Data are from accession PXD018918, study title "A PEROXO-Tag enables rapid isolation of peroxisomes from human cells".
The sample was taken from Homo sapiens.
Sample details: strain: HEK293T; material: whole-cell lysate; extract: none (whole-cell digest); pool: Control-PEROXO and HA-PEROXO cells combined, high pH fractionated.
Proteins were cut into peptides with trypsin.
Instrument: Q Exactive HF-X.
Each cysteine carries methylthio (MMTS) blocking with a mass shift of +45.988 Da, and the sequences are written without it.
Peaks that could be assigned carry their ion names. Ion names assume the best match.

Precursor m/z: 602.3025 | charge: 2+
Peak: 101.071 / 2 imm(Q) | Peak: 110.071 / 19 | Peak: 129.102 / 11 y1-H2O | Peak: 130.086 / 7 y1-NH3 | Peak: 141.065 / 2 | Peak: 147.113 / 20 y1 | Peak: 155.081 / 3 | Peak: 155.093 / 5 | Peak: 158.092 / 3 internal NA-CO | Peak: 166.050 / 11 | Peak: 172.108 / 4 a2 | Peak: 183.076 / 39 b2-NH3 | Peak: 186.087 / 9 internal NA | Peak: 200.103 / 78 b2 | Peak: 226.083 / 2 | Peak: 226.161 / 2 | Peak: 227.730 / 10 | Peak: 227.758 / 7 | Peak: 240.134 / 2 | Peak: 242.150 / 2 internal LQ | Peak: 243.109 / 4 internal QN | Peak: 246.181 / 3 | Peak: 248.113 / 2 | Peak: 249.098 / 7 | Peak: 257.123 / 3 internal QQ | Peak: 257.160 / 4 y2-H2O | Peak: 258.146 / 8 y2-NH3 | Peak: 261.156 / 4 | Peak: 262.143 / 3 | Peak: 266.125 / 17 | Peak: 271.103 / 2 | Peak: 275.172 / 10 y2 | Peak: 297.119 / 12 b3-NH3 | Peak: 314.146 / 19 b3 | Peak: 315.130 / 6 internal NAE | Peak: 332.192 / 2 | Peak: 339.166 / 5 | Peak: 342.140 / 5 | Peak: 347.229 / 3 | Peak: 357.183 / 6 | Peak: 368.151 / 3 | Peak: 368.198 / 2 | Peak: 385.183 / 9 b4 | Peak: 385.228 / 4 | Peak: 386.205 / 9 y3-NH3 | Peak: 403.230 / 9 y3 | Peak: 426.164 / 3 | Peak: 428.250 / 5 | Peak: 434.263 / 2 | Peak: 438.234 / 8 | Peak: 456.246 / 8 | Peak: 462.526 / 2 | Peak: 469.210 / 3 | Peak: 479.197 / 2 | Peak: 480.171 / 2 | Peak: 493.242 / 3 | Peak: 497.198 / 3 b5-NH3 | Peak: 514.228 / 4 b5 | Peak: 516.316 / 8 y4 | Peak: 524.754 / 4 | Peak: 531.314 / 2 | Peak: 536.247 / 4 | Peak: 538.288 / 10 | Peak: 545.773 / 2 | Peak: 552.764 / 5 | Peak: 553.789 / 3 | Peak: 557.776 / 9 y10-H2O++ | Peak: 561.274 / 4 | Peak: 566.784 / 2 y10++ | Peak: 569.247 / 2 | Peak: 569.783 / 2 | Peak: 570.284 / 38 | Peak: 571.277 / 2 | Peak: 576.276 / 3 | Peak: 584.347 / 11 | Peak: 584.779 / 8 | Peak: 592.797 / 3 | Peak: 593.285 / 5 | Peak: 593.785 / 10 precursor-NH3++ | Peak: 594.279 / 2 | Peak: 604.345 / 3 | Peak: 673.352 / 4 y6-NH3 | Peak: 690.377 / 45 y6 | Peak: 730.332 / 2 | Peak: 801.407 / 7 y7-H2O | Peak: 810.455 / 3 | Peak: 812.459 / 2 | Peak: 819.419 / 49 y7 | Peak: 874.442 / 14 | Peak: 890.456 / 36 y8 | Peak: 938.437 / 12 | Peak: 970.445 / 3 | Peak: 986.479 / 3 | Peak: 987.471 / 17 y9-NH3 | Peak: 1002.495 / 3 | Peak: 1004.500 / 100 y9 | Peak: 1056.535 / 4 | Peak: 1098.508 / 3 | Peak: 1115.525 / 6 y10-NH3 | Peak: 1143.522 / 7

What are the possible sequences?
AQNAESSLQQK
ID confidence: very strong, 99%
Next best: none found

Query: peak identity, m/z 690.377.
You are looking at y6 at m/z 690.377, which corresponds to the last 6 residues (SSLQQK), charge 1+.

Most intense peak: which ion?
m/z 1004.500 represents y9, namely the last 9 residues (NAESSLQQK), charge 1+.

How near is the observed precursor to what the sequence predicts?
The computed m/z is 602.3018; the error is therefore +1.1 ppm.